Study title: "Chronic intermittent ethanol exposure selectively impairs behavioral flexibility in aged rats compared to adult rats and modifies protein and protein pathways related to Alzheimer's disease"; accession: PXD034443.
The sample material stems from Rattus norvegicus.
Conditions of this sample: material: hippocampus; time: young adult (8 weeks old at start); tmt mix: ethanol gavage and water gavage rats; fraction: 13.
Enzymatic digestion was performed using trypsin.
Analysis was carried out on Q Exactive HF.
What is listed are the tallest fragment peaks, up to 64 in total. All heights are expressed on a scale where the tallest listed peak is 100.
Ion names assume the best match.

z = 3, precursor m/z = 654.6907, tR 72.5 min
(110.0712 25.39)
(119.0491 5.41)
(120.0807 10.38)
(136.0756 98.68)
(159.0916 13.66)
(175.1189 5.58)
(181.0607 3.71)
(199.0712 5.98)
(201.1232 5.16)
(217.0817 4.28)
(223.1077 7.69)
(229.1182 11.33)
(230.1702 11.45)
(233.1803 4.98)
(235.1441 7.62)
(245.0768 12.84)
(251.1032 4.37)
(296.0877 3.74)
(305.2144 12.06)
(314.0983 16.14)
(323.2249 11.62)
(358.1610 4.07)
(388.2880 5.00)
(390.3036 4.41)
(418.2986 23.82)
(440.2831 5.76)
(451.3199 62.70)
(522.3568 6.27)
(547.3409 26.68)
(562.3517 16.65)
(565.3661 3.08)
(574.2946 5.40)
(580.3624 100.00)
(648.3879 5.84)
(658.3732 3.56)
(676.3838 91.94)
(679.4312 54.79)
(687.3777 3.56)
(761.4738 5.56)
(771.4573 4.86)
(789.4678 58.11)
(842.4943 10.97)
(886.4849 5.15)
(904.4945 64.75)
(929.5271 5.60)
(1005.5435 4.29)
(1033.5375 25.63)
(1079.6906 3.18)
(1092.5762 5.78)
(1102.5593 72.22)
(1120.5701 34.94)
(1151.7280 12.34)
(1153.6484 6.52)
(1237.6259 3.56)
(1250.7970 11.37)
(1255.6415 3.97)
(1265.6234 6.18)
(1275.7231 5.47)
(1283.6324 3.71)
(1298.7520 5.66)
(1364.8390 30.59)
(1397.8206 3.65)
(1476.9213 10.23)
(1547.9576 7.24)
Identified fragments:
ion	m/z
immonium Y	136.0756
ES-H2O internal	199.0712
LD-CO internal	201.1232
ES internal	217.0817
SY-CO internal	223.1077
LD internal	229.1182
DE internal	245.0768
SY internal	251.1032
cleaved tag	305.2144
ELD internal	358.1610
a1	390.3036
b1	418.2986
y1	451.3199
b2	547.3409
y2-H2O	562.3517
y2	580.3624
a3	648.3879
b3-H2O	658.3732
b3	676.3838
y3	679.4312
a4	761.4738
b4-H2O	771.4573
b4	789.4678
y4	842.4943
b5-H2O	886.4849
b5	904.4945
y5	929.5271
a6	1005.5435
b6	1033.5375
a7	1092.5762
b7-H2O	1102.5593
b7	1120.5701
a8	1255.6415
b8-H2O	1265.6234
b8	1283.6324
Likeliest peptide: (+304.21)-LEELDESYVEK(+304.21)
Estimated confidence: confident
Modified residues: a TMTpro tag on the N-terminus and a TMTpro tag on K11; Chemical formula: C75[13C]14H142N14[15N]4O30; Error: +0.6 ppm; Backbone bonds with an ion: 10 of 10; Order not fixed by the main ion series: none